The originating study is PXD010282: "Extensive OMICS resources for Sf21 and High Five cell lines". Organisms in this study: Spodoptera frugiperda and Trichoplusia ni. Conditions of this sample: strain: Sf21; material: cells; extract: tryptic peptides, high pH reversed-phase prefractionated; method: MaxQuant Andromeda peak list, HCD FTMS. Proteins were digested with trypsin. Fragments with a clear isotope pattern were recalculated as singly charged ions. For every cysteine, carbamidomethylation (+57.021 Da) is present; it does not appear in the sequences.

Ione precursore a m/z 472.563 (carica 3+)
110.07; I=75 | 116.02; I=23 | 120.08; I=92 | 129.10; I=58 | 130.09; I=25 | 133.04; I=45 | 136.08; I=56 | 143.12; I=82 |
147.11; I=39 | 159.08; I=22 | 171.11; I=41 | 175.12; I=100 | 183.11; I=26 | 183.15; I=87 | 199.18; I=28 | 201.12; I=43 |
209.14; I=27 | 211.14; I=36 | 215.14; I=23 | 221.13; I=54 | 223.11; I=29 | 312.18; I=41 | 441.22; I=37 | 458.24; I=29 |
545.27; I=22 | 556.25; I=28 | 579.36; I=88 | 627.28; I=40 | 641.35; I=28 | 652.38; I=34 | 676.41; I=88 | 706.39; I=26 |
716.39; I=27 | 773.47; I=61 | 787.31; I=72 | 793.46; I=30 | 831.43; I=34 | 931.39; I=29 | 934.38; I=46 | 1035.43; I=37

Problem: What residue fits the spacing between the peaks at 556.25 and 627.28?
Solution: A gap of 71.03 fits alanine (A), residue mass 71.04.

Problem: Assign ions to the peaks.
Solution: y1 +R (175.12), y2 +H (312.18), y3 +E (441.22), y4 +D (556.25), y5 +A (627.28), y6 +C (787.31), y7 +F (934.38), y8 +T (1035.43), b2 +VA (171.11), a2 (143.12), imm(H) (110.07), imm(F) (120.08), imm(C(cam)) (133.04)

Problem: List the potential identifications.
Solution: VAPLTFCADEHR (0.99)

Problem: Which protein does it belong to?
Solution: N-acetyl-D-glucosamine kinase (LOC118270853, A0A9R0EYI0, Spodoptera frugiperda), residues 252 to 263; it is shared, with other genes numbering 1.

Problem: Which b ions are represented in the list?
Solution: b2.

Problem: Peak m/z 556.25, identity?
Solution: For m/z 556.25, the assignment is y4: the last 4 residues (DEHR), charge 1+.

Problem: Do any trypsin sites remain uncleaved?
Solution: Zero.